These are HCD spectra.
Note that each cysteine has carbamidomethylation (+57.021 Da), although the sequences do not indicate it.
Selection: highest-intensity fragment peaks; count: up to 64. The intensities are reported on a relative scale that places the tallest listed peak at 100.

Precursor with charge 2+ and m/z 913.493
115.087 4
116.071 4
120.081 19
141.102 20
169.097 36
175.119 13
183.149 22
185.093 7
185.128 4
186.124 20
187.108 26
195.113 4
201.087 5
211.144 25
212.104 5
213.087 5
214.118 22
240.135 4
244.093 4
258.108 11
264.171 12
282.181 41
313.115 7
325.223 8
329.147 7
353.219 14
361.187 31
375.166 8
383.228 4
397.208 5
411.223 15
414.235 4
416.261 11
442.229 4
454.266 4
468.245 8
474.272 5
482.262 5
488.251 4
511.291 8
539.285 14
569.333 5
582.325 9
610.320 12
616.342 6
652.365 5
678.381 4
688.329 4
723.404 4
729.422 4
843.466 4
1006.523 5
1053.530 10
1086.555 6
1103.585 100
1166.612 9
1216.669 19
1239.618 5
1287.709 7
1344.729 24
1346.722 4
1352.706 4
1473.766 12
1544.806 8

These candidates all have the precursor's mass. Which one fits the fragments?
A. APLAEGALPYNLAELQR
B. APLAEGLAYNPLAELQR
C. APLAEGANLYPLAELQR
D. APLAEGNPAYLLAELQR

Final answer: A, APLAEGALPYNLAELQR. Matches among the b and y ions: 19 for A, 16 for B, 15 for C and 13 for D.

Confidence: 0.99
Labelled peaks: 141.102 a(2)+, 169.097 b(2)+, 175.119 y(1)+, 183.149 internal-PL-CO, 185.128 internal-LA, 201.087 internal-AE, 211.144 internal-PL, 258.108 internal-AEG, 264.171 b(3)-H2O+, 282.181 b(3)+, 325.223 a(4)+, 329.147 internal-AEGA, 353.219 b(4)+, 375.166 internal-PYN, 411.223 internal-PLAE, 416.261 y(3)+, 442.229 internal-AELQ, 454.266 a(5)+, 468.245 internal-PLAEG, 482.262 b(5)+, 488.251 internal-LPYN, 511.291 a(6)+, 539.285 b(6)+, 582.325 a(7)+, 610.320 b(7)+, 616.342 y(5)+, 688.329 internal-PYNLAE, 723.404 b(8)+, 729.422 y(6)+, 843.466 y(7)+, 1006.523 y(8)+, 1086.555 y(9)-NH3+, 1103.585 y(9)+, 1216.669 y(10)+, 1287.709 y(11)+, 1344.729 y(12)+, 1473.766 y(13)+, 1544.806 y(14)+